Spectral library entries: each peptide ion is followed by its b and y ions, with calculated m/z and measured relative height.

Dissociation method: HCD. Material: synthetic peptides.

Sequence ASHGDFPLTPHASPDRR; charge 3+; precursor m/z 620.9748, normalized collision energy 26
-----
(159.076 5.3) b2
(166.114 14.0) y2^2+
(175.119 10.5) y1
(296.135 26.3) b3
(331.220 19.3) y2
(353.157 8.8) b4
(468.184 10.5) b5
(468.244 14.0) y8^2+
(518.768 1.8) y9^2+
(616.296 5.3) b12^2+
(623.836 40.4) y11^2+
(659.812 3.5) b13^2+
(697.370 40.4) y12^2+
(754.884 21.1) y13^2+
(765.852 12.3) b15^2+
(783.395 100.0) y14^2+
(838.428 1.8) y7
(843.903 5.3) b16^2+
(851.924 5.3) y15^2+
(926.437 3.5) b9
-----

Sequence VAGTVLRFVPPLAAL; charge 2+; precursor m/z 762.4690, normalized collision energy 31
-----
(132.102 7.0) y1
(171.113 4.0) b2
(203.139 13.0) y2
(274.176 4.0) y3
(329.182 2.0) b4
(422.756 3.0) b8^2+
(472.290 9.0) b9^2+
(484.313 7.0) y5
(520.816 20.0) b10^2+
(569.343 17.0) b11^2+
(581.366 81.0) y6
(625.885 7.0) b12^2+
(661.403 18.0) b13^2+
(696.922 8.0) b14^2+
(697.436 11.0) b7
(827.503 2.0) y8
(844.504 12.0) b8
(943.572 100.0) b9
(1040.625 3.0) b10
(1250.762 9.0) b12
(1321.799 8.0) b13
-----

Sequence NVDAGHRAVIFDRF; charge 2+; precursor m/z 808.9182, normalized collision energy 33
-----
(166.086 4.1) y1
(214.119 3.1) b2
(322.187 36.1) y2
(329.146 4.1) b3
(437.214 3.1) y3
(460.738 2.1) b9^2+
(517.281 5.2) b10^2+
(580.820 3.1) y9^2+
(584.283 3.1) y4
(609.331 3.1) y10^2+
(644.849 100.0) y11^2+
(697.367 4.1) y5
(702.363 6.2) y12^2+
(726.379 13.4) b13^2+
(750.364 4.1) b7
(796.435 3.1) y6
(867.472 9.3) y7
(1033.554 5.2) b10
(1295.649 23.7) b12
-----

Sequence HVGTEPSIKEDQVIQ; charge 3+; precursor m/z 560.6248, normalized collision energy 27
-----
(147.076 100.0) y1
(237.135 16.0) b2
(260.160 29.0) y2
(294.156 2.0) b3
(395.204 4.0) b4
(524.246 37.0) b5
(539.780 3.0) b10^2+
(597.293 9.0) b11^2+
(621.299 2.0) b6
(661.323 46.0) b12^2+
(693.859 14.0) y12^2+
(708.331 7.0) b7
(710.857 77.0) b13^2+
(767.399 56.0) b14^2+
(821.415 44.0) b8
(949.510 8.0) b9
(1078.553 4.0) b10
(1193.580 2.0) b11
-----

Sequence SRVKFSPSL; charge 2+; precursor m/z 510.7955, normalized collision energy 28
-----
(132.102 10.0) y1
(219.134 12.0) y2
(244.140 7.0) b2
(316.187 100.0) y3
(343.209 5.0) b3
(353.206 7.0) b6^2+
(401.732 48.0) b7^2+
(403.219 22.0) y4
(445.248 83.0) b8^2+
(467.279 1.0) y8^2+
(471.304 20.0) b4
(550.287 3.0) y5
(618.372 27.0) b5
(705.404 84.0) b6
(777.451 5.0) y7
(889.489 3.0) b8
-----

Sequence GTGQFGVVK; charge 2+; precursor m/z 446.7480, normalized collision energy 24
-----
(147.113 16.0) y1
(159.076 32.0) b2
(246.181 13.0) y2
(339.203 2.0) y6^2+
(344.156 4.0) b4
(345.250 2.0) y3
(367.713 6.0) y7^2+
(402.271 17.0) y4
(418.237 12.0) y8^2+
(491.225 2.0) b5
(549.340 38.0) y5
(647.315 2.0) b7
(677.398 11.0) y6
(734.420 100.0) y7
(746.383 2.0) b8
-----

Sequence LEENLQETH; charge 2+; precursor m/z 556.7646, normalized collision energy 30
-----
(156.077 30.0) y1
(243.134 100.0) b2
(257.124 31.0) y2
(372.177 15.0) b3
(386.167 30.0) y3
(486.219 9.0) b4
(514.226 31.0) y4
(599.304 9.0) b5
(627.310 20.0) y5
(741.353 38.0) y6
(870.395 86.0) y7
(999.438 37.0) y8
-----

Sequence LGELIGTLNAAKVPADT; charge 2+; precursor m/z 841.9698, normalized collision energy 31
-----
(120.066 2.0) y1
(171.113 14.0) b2
(235.092 7.0) y2
(300.155 88.0) b3
(306.130 3.0) y3
(403.182 100.0) y4
(413.239 64.0) b4
(502.251 11.0) y5
(526.324 10.0) b5
(583.345 2.0) b6
(630.346 10.0) y6
(684.393 5.0) b7
(701.383 7.0) y7
(772.420 5.0) y8
(797.477 2.0) b8
(886.463 8.0) y9
(911.520 1.0) b9
(982.557 4.0) b10
(999.547 4.0) y10
(1053.594 3.0) b11
(1100.595 3.0) y11
(1157.616 18.0) y12
(1181.689 3.0) b12
(1270.700 5.0) y13
(1280.757 23.0) b13
-----

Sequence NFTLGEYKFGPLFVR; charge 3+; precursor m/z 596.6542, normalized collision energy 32
-----
(175.119 11.0) y1
(262.119 30.0) b2
(274.187 4.0) y2
(316.200 7.0) y5^2+
(363.166 10.0) b3
(421.256 10.0) y3
(482.292 14.0) y8^2+
(534.340 6.0) y4
(563.824 20.0) y9^2+
(628.345 2.0) y10^2+
(631.393 24.0) y5
(656.856 73.0) y11^2+
(688.414 75.0) y6
(713.398 47.0) y12^2+
(763.922 90.0) y13^2+
(835.482 100.0) y7
(837.456 11.0) y14^2+
(963.577 26.0) y8
(1126.641 12.0) y9
(1312.705 8.0) y11
-----

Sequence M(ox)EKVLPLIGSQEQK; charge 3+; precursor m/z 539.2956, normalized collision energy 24
-----
(147.113 3.0) y1
(275.171 3.0) y2
(310.156 2.0) y5^2+
(338.667 4.0) y6^2+
(357.696 27.0) b6^2+
(395.209 16.0) y7^2+
(404.214 2.0) y3
(414.238 21.0) b7^2+
(470.780 6.0) b8^2+
(499.291 4.0) b9^2+
(500.277 9.0) y9^2+
(504.249 2.0) b4
(532.273 3.0) y4
(617.333 14.0) b5
(619.305 15.0) y5
(676.326 100.0) y6
(714.385 4.0) b6
(789.410 33.0) y7
(827.470 71.0) b7
(902.494 5.0) y8
(940.554 4.0) b8
(999.547 1.0) y9
-----

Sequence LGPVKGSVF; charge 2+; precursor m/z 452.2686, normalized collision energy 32
-----
(166.086 100.0) y1
(171.113 13.0) b2
(265.155 5.0) y2
(268.166 4.0) b3
(367.216 38.0) y7^2+
(495.329 2.0) b5
(537.303 26.0) y5
(552.350 2.0) b6
(636.372 14.0) y6
(639.382 11.0) b7
(733.424 13.0) y7
(738.451 8.0) b8
(790.446 26.0) y8
-----